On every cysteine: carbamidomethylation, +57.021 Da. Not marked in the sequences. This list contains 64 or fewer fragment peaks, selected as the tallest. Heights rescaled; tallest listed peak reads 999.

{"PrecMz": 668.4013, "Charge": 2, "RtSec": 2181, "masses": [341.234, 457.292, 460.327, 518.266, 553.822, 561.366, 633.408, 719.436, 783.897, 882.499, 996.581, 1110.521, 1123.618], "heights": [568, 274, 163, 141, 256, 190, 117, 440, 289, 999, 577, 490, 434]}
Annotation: 561.37 y5, 719.44 y7 +SA, 882.50 y8 +Y, 1123.62 y10 +QL
Proposed sequence: VLQLYSATILSK, very likely, 90%
Mods: none
Calculated mass: 1334.7810 Da
Matched intensity: 42%
Cleavages seen: 4 of 11
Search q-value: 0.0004
Measured neutral mass: 1334.788 Da
Residues whose order the peaks leave open: V1-L2, Q3-L4, S6-A7, T8-K12

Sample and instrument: The origin of the sample is Arabidopsis thaliana. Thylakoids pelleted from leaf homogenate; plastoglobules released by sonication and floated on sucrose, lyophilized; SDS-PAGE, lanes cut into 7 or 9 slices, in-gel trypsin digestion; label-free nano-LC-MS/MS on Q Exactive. Recorded for this sample: strain: Col-0; time: 2.5 weeks growth; medium: soil, 16 hour photoperiod. Proteins were digested with trypsin. Which instrument? Q Exactive.